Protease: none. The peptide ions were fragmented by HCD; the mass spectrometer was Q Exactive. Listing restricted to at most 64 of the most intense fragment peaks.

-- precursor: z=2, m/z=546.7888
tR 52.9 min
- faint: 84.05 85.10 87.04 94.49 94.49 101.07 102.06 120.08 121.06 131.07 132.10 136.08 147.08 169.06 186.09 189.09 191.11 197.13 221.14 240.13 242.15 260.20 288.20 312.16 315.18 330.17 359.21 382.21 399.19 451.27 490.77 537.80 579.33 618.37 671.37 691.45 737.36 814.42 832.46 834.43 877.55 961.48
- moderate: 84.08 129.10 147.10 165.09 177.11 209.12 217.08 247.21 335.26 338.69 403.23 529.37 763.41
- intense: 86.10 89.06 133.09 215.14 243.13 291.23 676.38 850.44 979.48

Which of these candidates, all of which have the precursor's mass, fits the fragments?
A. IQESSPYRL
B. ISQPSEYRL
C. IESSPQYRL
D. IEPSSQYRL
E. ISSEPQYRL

C
For the b and y ions, the match counts are 6 for A, 5 for B, 13 for C, 8 for D and 8 for E.

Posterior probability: 99%
Marked peaks:
84.05,immonium E-H2O
86.10,immonium L/I
101.07,immonium Q
102.06,immonium E
132.10,y1
136.08,immonium Y
189.09,int ES-CO
215.14,a2
217.08,int ES
243.13,b2
288.20,y2
312.16,b3-H2O
330.17,b3
338.69,y5++
382.21,y6++
399.19,b4-H2O
451.27,y3
579.33,y4
676.38,y5
763.41,y6
850.44,y7
961.48,b8
979.48,y8